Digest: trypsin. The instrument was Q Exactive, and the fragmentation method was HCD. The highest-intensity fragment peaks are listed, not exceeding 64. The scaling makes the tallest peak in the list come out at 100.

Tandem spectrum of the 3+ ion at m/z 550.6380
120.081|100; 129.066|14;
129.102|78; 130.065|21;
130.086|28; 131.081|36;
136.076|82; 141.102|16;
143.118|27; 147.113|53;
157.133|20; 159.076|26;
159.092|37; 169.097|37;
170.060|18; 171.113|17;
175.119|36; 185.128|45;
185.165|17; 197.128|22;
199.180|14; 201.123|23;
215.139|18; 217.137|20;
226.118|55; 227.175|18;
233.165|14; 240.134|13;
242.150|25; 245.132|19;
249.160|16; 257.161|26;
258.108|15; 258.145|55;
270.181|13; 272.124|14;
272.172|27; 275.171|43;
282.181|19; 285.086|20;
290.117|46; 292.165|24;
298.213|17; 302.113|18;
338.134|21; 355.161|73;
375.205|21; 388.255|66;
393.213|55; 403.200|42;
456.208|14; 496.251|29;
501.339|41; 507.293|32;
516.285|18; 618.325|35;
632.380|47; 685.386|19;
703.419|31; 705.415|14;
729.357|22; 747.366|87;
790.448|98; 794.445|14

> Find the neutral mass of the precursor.
With 1.00728 as the proton mass, (m/z − 1.00728) × 3 = 1648.892 Da.

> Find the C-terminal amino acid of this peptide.
Lysine, K.

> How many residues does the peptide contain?
The peptide has 14 residues.

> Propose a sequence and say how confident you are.
KYTPQEISAMILQK, probability 99%

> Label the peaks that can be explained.
  129.102 y1-H2O+
  130.086 y1-NH3+
  136.076 immonium Y
  147.113 y1+
  257.161 y2-H2O+
  258.145 y2-NH3+
  275.171 y2+
  290.117 int. SAM
  292.165 b2+
  355.161 int. PQE
  375.205 b3-H2O+
  388.255 y3+
  393.213 b3+
  403.200 int. ISAM
  456.208 int. TPQE
  501.339 y4+
  618.325 b5+
  632.380 y5+
  703.419 y6+
  729.357 b6-H2O+
  747.366 b6+
  790.448 y7+